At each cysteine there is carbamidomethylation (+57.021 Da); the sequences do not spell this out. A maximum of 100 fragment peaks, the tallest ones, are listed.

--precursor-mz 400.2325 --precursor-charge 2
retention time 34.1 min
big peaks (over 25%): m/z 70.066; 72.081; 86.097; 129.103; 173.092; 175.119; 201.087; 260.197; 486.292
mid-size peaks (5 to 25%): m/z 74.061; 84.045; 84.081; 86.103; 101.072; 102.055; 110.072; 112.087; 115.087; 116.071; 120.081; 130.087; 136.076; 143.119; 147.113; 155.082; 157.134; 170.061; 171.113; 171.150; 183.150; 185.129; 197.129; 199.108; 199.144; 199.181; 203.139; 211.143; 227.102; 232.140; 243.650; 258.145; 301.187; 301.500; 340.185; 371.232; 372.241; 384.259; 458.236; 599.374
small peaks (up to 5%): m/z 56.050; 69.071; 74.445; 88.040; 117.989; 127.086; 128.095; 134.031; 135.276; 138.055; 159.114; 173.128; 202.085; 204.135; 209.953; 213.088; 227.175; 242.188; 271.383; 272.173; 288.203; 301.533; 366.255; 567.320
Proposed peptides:
1) AELPELK (0.85)
2) something else (0.15)
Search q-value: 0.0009 | Precursor neutral mass: 798.450 Da | Order taken from the database: A1-E2, P4-E5
Interpreted peaks: 70.066 is immonium P; 84.045 is immonium E-H2O; 84.081 is immonium K-NH3; 86.097 is immonium L/I; 102.055 is immonium E; 129.103 is y1-H2O+; 130.087 is y1-NH3+; 147.113 is y1+; 173.092 is a2+; 183.150 is int LP-CO; 199.108 is int PE-CO; 201.087 is b2+; 211.143 is int LP; 227.102 is int PE; 242.188 is y2-H2O+; 243.650 is y4++; 260.197 is y2+; 340.185 is int ELP; 371.232 is y3-H2O+; 486.292 is y4+; 599.374 is y5+

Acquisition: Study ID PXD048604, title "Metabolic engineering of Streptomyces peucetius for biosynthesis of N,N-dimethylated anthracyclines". Sample from Streptomyces peucetius subsp. caesius. Digestion of the proteins employed trypsin. The mass spectrometer used was Q Exactive HF, with HCD as the fragmentation method.